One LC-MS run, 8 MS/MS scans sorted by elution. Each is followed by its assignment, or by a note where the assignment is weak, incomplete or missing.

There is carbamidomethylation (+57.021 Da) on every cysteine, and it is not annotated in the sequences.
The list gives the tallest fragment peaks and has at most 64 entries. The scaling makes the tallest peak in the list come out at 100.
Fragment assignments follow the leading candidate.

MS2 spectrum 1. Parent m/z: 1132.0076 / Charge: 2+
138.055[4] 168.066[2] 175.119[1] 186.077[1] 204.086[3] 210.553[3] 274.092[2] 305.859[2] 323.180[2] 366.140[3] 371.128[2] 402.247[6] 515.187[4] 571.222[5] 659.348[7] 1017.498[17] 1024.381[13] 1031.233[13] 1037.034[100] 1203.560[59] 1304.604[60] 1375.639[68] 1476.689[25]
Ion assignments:
175.119	y1
402.247	y3
659.348	y5
1017.498	y8
1203.560	y10
1304.604	y11
1375.639	y12
1476.689	y13
Best candidate: DGTGNSGPTTATGETEQQEQVR (prob. 0.90)

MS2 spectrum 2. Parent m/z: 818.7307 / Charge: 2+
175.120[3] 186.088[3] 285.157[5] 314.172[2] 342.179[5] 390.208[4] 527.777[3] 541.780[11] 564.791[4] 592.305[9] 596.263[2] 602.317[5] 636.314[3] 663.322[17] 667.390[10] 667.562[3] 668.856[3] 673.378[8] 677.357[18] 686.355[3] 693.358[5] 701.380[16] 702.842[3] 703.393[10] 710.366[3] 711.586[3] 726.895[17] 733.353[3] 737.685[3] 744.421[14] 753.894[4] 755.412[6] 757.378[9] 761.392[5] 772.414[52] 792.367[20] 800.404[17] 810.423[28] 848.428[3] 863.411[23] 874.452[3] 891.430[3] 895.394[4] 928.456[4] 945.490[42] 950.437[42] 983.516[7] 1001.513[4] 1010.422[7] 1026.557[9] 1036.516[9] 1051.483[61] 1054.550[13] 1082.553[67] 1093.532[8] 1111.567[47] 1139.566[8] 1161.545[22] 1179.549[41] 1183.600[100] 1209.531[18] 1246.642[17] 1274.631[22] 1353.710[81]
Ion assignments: no assignments
Best candidate: unknown
Seems to contain ions of: RQPYGVAPNAGYQTSAESWGTGR (3+, m/z 818.39): y1 175.120, y4 390.208, y6 663.322, b7 772.414, y7 792.367, y9 950.437, y10 1051.483, b10 1054.550, b11 1111.567, b12 1274.631

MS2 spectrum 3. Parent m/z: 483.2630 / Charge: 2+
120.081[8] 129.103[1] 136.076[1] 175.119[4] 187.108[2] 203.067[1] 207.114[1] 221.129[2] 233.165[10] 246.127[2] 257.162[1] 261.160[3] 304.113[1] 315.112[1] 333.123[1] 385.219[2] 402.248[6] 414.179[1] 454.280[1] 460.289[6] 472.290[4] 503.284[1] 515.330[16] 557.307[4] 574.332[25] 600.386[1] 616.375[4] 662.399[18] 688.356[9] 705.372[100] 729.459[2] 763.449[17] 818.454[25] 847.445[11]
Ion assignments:
175.119	y1
460.289	y4
574.332	y5
705.372	y6
818.454	y7
261.160	b2
257.162	y2-NH3
557.307	y5-NH3
233.165	a2
187.108	int SV
315.112	int MNS-H2O
333.123	int MNS
120.081	Imm-F
Best candidate: FLMNSVVR (prob. 0.85)

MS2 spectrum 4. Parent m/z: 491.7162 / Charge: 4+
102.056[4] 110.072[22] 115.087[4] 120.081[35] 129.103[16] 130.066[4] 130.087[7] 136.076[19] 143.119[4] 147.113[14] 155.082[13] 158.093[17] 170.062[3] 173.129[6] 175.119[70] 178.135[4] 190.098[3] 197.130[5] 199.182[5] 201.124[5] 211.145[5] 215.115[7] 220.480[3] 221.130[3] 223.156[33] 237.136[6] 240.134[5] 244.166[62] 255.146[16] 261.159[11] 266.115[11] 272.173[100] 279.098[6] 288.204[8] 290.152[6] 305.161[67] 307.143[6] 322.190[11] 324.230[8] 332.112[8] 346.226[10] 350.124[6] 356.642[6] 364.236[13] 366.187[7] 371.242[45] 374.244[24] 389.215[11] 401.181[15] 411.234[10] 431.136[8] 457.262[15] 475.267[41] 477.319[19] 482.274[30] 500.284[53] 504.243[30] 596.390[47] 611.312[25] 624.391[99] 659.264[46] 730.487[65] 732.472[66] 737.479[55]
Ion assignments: no assignments
Best candidate: not identified

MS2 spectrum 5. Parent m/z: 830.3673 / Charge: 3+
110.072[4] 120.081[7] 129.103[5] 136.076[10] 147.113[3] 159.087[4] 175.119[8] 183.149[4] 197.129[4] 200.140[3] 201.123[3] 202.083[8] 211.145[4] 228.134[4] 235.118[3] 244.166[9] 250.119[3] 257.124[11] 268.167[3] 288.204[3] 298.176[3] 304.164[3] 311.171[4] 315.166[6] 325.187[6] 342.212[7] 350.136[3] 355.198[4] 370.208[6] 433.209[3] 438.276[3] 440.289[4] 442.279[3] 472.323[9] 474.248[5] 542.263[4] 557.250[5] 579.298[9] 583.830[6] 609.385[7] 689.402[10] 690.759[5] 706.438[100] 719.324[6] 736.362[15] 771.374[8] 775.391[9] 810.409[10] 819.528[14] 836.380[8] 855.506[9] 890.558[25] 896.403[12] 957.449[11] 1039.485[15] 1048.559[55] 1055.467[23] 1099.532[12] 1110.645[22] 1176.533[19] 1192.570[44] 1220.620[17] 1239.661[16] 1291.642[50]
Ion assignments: no assignments
Best candidate: unidentified

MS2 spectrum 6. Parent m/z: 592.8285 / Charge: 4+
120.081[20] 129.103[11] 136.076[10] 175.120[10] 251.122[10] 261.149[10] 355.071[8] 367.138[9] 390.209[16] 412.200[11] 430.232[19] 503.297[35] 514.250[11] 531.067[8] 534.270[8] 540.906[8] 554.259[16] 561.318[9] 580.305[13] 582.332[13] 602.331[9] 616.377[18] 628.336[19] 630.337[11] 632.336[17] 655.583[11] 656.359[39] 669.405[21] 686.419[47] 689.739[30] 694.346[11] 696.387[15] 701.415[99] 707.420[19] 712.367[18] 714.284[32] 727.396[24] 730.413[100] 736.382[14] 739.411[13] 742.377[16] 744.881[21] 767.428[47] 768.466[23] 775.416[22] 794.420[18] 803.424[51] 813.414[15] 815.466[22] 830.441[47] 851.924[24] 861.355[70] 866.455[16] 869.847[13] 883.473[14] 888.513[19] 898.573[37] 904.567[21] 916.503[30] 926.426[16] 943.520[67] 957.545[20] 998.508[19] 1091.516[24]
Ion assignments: no assignments
Best candidate: no confident match

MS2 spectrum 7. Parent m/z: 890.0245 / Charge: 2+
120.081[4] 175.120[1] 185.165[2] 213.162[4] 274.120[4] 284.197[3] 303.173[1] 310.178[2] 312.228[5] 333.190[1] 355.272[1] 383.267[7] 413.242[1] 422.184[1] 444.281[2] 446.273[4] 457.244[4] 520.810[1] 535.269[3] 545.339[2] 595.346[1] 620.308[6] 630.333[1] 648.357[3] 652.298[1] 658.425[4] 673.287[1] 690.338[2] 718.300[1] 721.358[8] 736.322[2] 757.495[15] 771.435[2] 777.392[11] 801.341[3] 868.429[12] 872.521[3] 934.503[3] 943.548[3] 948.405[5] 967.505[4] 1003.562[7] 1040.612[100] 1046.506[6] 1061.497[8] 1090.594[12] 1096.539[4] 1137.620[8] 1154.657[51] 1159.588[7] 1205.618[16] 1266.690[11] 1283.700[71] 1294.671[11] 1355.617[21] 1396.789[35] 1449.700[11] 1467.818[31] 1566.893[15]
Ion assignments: no assignments
Best candidate: no peptide assigned
Seems to contain ions of: GLGTDEDSLIEIICSR (2+, m/z 889.44): y1 175.120, y3 422.184, y4 535.269, y6 777.392, y8 1003.562, y9 1090.594, y10 1205.618

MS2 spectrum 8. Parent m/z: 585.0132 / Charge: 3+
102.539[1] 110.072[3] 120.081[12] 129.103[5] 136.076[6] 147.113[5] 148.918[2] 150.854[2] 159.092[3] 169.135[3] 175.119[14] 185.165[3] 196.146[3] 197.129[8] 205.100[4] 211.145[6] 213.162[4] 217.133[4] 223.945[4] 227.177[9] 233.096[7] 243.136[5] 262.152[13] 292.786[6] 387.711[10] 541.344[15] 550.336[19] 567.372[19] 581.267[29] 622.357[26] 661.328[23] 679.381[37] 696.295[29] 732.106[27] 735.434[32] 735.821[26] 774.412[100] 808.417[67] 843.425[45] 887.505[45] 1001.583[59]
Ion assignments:
147.113	y1
661.328	y5
774.412	y6
387.711	y6++
887.505	y7
129.103	y1-H2O
622.357	b6-H2O
Best candidate: QIAEVVLLLLQDRDK (prob. 0.65)

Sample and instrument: Species listed for the study: Homo sapiens and Toxoplasma gondii RH. The study tests whether the transcription factors AP2XII-1 and AP2XI-2 repress merozoite genes in Toxoplasma tachyzoites. Human fibroblasts were infected with an RH strain in which both factors carry auxin-inducible degrons. The cells were treated with indole-3-acetic acid for 24, 32 or 48 h or mock-treated, and whole-proteome changes were measured in three biological replicates per condition. Sample details: strain: RH AP2XII-1 mAID / AP2XI-2 mAID; material: infected human foreskin fibroblast cells; genotype: AP2XII-1 and AP2XI-2 conditional double knockdown (auxin-inducible degron); treatment: indole-3-acetic acid (AP2 depletion); time: 48 h; medium: DMEM with 10% fetal bovine serum. Digestion of the proteins employed trypsin. The data come from Q Exactive HF.